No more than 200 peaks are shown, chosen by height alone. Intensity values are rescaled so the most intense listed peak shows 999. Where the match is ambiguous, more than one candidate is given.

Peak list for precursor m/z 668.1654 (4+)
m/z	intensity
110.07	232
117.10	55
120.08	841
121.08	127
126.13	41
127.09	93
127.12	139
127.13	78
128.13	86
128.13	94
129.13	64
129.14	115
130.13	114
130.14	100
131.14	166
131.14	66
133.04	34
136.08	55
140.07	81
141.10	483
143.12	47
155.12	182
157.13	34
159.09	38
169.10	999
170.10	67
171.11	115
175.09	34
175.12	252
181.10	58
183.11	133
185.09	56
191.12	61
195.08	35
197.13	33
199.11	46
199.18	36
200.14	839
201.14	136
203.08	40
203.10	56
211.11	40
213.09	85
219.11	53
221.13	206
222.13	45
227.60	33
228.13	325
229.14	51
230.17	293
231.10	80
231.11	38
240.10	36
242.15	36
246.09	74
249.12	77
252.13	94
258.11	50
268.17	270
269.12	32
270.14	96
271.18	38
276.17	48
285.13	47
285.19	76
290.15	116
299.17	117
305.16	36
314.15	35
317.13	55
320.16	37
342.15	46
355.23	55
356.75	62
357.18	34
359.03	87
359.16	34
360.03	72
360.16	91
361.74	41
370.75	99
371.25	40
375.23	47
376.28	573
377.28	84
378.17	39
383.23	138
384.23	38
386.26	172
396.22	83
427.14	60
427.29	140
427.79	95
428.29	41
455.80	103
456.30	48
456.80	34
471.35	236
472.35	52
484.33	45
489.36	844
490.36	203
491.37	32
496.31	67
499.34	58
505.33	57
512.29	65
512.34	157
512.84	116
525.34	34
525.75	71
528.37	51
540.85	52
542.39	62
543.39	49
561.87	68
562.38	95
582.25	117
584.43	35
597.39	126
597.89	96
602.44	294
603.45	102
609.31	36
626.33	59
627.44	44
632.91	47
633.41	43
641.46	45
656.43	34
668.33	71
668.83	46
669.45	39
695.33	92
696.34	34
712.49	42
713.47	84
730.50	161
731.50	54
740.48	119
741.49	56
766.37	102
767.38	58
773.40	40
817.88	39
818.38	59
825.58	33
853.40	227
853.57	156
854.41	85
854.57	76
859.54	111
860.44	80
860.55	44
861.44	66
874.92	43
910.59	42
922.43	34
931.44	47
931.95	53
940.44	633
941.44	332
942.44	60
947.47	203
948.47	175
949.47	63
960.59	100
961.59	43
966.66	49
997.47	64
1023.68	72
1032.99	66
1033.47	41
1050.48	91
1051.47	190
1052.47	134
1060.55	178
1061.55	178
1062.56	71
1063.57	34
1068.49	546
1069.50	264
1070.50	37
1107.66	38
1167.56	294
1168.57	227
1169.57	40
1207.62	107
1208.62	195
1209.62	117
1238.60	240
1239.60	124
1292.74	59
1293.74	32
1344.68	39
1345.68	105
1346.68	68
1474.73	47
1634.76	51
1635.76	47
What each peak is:
y1+	376.28
y2+	489.36
y3+	602.44
y4+	730.50
y5+	859.54
y6+	960.59
y7+	1107.66
y10+	1292.74
b2+	471.35
b5+	740.48
b5++	370.75
b6+	853.57
b6++	427.29
b7+	966.66
b8+	1023.68
b8++	512.34
b9++	561.87
b10++	597.39
b11++	632.91
y3-H2O+	584.43
y4-H2O+	712.49
y4-NH3+	713.47
b5-H2O++	361.74
a6+	825.58
GVA internal	228.13
VAA internal	242.15
PTA-H2O internal	252.13
PTA internal	270.14
GVAA internal	299.17
AFT internal	320.16
QIL internal	355.23
TEQ internal	359.16
FTE-H2O internal	360.16
FTE internal	378.17
PTAL internal	383.23
PTALI internal	496.31
imm F	120.08
whole tag	230.17
tag reporter	126.13
tag reporter	127.12
tag reporter	127.13
tag reporter	128.13
tag reporter	128.13
tag reporter	129.13
tag reporter	129.14
tag reporter	130.13
tag reporter	130.14
tag reporter	131.14
tag reporter	131.14
imm F 13C	121.08
GVA internal 13C	229.14
b5++ 13C	371.25
y1+ 13C	377.28
PTAL internal 13C	384.23
b6++ 13C	427.79
b6++ 13C2	428.29
b2+ 13C	472.35
y2+ 13C	490.36
y2+ 13C2	491.37
b8++ 13C	512.84
b10++ 13C	597.89
y3+ 13C	603.45
b11++ 13C	633.41
y4+ 13C	731.50
b5+ 13C	741.49
b6+ 13C	854.57
y5+ 13C	860.55
y6+ 13C	961.59
y10+ 13C	1293.74
Candidates, best first:
* IK[+229.1629]PTALIGVAAIGGAFTEQILK[+229.1629] (99%)
PTMs: a TMT 6/10/11-plex tag on K2 and a TMT 6/10/11-plex tag on K22; Theoretical neutral mass: 2668.6297 Da; Mass error: +1.0 ppm; Cleavages seen: 16 of 21; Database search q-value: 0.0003; From protein: NADP-dependent malic enzyme (Me1, P06801); Taxon: Mus musculus; Observed mass: 2668.632 Da; Order not fixed by the main ion series: I1-K2, P3-A5, G13-A15

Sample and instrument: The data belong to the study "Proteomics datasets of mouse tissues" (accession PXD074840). The sample is from Mus musculus. Sample conditions: strain: C57BL/6N; sex: male and female mixed in TMT set. Peptides were generated by digestion with trypsin. Recorded with HCD fragmentation (instrument: Orbitrap Exploris 240).